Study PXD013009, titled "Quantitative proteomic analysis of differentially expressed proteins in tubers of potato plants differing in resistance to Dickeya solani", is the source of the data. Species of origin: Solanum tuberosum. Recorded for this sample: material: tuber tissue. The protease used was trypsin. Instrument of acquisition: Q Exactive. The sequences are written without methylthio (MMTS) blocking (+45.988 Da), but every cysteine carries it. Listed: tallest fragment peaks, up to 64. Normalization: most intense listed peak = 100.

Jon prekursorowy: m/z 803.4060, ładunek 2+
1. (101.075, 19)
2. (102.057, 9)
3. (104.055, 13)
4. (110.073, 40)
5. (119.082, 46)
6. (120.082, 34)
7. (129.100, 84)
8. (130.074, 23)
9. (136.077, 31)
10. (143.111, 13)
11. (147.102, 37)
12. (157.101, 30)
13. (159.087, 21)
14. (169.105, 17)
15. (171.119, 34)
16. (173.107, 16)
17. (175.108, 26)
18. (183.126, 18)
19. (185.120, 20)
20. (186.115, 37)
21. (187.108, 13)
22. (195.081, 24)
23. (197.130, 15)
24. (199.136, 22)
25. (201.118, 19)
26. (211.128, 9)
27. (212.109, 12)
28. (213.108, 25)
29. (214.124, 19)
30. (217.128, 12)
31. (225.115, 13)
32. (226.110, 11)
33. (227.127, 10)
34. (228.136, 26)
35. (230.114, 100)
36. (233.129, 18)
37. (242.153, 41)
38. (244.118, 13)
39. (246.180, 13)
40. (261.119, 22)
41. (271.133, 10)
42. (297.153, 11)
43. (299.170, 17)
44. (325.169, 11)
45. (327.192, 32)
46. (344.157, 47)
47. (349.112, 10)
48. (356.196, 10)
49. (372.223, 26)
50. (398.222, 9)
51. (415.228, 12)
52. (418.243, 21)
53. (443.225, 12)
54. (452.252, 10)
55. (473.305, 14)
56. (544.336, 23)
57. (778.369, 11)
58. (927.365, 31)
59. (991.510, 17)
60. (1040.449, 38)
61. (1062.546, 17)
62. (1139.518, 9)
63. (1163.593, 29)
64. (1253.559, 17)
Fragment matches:
| m/z | ion |
|---|---|
| 246.180 | y(2) |
| 473.305 | y(4) |
| 991.510 | y(9) |
| 1062.546 | y(10) |
| 1163.593 | y(11) |
| 230.114 | b(2) |
| 344.157 | b(3) |
| 443.225 | b(4) |
| 415.228 | a(4) |
Proposed peptide: TQNVTACQAVANIVK
Confidence in the match: 0.99
Alternative assignments: none in contention
Modifications: only the fixed ones
Molecular formula: C66H116N20O22S2
Error: -2.5 ppm
Matched intensity: 18%
Bonds covered: 7 of 14
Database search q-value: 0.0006
Protein: T-complex protein 1 subunit alpha (KY290_002145, A0ABQ7WP83)
Species: Solanum tuberosum
Stretches of unproven order: T1-Q2, C7-A11, N12-I13, V14-K15